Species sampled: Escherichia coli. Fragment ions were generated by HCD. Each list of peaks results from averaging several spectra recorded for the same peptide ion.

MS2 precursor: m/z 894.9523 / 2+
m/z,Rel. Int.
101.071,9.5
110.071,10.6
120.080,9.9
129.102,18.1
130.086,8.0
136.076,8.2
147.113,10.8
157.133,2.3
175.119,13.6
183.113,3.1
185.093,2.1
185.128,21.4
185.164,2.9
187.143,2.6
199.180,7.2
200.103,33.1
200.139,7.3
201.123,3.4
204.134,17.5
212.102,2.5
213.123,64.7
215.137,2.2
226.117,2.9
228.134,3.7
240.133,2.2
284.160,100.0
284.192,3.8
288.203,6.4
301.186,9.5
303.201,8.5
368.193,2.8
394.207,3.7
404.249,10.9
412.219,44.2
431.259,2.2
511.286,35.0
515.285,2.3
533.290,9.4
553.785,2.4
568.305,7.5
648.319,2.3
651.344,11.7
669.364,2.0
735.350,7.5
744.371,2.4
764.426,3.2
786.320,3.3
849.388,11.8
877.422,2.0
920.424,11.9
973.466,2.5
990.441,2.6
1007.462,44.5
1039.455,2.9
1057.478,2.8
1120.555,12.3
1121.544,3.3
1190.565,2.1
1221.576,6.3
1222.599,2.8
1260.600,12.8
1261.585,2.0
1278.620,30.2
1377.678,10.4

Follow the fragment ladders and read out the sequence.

With m/z 894.9523 and charge 2+, the precursor has a neutral mass of 1787.890 Da.

In the y series, reading runs from the C-terminus and begins at water plus a proton (19.018):
y1 147.113: +128.095 = K
y2 204.134: +57.021 = G
y3 303.201: +99.067 = V
y4 404.249: +101.048 = T
y5 533.290: +129.041 = E
y6 648.319: +115.029 = D
y7 735.350: +87.031 = S
y8 849.388: +114.038 = N
y9 920.424: +71.036 = A
y10 1007.462: +87.038 = S
y11 1120.555: +113.093 = L/I
y13 1278.620: +158.065 = maybe A + S, or G + T; order not shown
y14 1377.678: +99.058 = V
The last y ion falls 411.22 short of MH+, which corresponds to an unread stretch

b series, read from the N-terminus, starting from a proton (1.007):
b? 213.123: +212.116 = an unread stretch
b? 284.160: +71.037 = A
b? 412.219: +128.059 = Q
b? 511.286: +99.067 = V
b? 568.305: +57.019 = G
b? 669.364: +101.059 = T

Partial sequence: <gap 212.116>AQVGTLSANSDETVGK. L stands for leucine or isoleucine, which have the same mass.

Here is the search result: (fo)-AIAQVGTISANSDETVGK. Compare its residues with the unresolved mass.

(fo)-AI weighs 212.116, for the gap of 212.116.
Whole peptide: calculated 1787.890 Da, measured 1787.890.

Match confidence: 0.99
Annotated peaks:
- 147.113: y1
- 204.134: y2
- 303.201: y3
- 404.249: y4
- 533.290: y5
- 648.319: y6
- 735.350: y7
- 849.388: y8
- 920.424: y9
- 1007.462: y10
- 1120.555: y11
- 1221.576: y12
- 1278.620: y13
- 1377.678: y14
- 213.123: b2
- 284.160: b3
- 412.219: b4
- 511.286: b5
- 568.305: b6
- 669.364: b7
- 129.102: y1-H2O
- 130.086: y1-NH3
- 515.285: y5-H2O
- 990.441: y10-NH3
- 1260.600: y13-H2O
- 1261.585: y13-NH3
- 744.371: y15-H2O^2
- 394.207: b4-H2O
- 651.344: b7-H2O
- 764.426: b8-H2O
- 185.128: a2
- 183.113: int(IS-H2O)
- 187.143: int(TI-CO)
- 200.103: int(AQ)
- 200.139: int(QV-CO)
- 201.123: int(IS)
- 215.137: int(TI)
- 228.134: int(QV)
- 101.071: imm(Q)
- 1121.544: y11 13C
- 1222.599: y12 13C